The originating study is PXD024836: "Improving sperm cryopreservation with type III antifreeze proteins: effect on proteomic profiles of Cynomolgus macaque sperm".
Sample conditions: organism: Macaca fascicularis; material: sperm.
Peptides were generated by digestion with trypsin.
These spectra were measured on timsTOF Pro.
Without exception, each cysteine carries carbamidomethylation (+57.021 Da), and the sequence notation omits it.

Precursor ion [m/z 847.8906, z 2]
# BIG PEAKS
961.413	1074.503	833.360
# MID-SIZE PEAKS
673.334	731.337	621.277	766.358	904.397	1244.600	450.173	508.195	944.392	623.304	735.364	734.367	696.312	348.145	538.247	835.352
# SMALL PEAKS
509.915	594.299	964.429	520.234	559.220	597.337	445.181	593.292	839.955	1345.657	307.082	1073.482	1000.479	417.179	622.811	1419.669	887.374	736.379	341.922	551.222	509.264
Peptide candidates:
#1 YADTGLLGAHFVCDR (0.99)
PTMs: only the fixed ones
Formula: C74H111N21O23S
Explained intensity: 65%
Bond coverage: 10 of 14
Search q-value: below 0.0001
Specificity: one end was not made by the enzyme
Order taken from the database: A2-D3, F11-V12, C13-R15
Interpreted peaks: 961.413: y8 | 1074.503: y9 | 833.360: y6 | 673.334: y12^2+ | 621.277: b6 | 766.358: y14^2+ | 904.397: y7 | 1244.600: y11 | 450.173: y3 | 508.195: b5 | 944.392: y8-NH3 | 623.304: b12^2+ | 734.367: b7 | 696.312: y5 | 594.299: y10^2+ | 1345.657: y12 | 622.811: y11^2+ | 887.374: y7-NH3